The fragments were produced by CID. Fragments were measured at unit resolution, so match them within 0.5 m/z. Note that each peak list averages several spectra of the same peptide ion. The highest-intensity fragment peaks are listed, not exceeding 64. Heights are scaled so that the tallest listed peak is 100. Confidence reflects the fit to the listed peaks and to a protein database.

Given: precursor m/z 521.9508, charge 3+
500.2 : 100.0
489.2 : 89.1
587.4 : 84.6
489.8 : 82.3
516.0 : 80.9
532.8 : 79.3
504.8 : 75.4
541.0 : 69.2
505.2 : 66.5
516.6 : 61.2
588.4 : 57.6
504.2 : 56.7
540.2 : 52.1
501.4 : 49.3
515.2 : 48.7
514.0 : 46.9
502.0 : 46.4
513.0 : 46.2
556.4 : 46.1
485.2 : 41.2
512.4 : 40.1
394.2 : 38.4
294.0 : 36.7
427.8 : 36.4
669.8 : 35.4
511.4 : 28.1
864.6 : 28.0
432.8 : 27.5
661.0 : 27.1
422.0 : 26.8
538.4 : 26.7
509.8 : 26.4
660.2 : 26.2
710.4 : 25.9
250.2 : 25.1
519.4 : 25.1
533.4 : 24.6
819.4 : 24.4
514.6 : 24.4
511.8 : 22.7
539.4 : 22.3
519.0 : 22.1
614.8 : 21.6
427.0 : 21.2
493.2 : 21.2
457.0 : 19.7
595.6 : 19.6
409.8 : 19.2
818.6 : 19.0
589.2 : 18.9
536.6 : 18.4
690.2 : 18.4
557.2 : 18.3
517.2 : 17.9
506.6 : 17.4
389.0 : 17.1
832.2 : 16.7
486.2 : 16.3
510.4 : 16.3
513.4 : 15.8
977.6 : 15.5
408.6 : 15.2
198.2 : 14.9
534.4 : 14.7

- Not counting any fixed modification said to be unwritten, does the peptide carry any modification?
  No, there is none to report.

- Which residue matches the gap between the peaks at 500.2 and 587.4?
  Delta = 87.2; match: serine (S) (residue mass 87.0).

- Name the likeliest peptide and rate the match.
  IIEEAPGPGISPEVR
Estimated probability: 99%
Alternatives: none found

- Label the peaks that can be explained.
  y8(2+) (427.8), b9(2+) (432.8), b4 (485.2), b4 M+1 (486.2), b10(2+) (489.2), y4 (500.2), y10(2+) (504.8), parent-H2O(3+) (516.0), b11(2+) (532.8), y11(2+) (540.2), b5 (556.4), y5 (587.4), y13(2+) (669.8), b7 (710.4), b9 (864.6), b10 (977.6)

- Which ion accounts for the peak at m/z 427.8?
  m/z 427.8: y8(2+), the last 8 residues (PGISPEVR), charge 2+.

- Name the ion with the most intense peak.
  The m/z 500.2 peak is y4, meaning the last 4 residues (PEVR), charge 1+.

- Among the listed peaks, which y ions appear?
  y4, y5, y8, y10, y11 and y13.